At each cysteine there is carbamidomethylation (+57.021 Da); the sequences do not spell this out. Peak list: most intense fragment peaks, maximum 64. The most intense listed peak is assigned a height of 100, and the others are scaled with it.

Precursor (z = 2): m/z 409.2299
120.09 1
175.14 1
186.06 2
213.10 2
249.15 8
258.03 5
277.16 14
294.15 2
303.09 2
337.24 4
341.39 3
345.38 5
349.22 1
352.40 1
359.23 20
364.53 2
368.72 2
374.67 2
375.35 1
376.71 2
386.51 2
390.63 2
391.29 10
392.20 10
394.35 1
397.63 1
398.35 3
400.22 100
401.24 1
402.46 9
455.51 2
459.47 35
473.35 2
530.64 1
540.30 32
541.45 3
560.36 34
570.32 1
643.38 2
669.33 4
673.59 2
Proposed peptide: SGLTGGGLR
Probability correct: 0.99
Also possible: n/a
Error: -0.1 ppm; Explained intensity: 66%; Measured neutral mass: 816.445 Da
Explained peaks:
345.38  y3
402.46  y4
459.47  y5
560.36  y6
337.24  y7(2+)
258.03  b3
359.23  b4
341.39  b4-18
398.35  b5-18
455.51  b6-18
400.22  precursor-18(2+)

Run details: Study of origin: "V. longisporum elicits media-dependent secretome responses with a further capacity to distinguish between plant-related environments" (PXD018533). Taxonomy: Verticillium longisporum. Sample conditions: strain: Vl43; material: culture supernatant (exoproteome); medium: simulated xylem medium; time: 4 days in test medium after 4 days pre-culture. Peptides were produced with trypsin as the protease. The instrument in this experiment was LTQ Orbitrap Velos; ions were fragmented by CID. Fragments were measured at unit resolution, so match them within 0.5 m/z.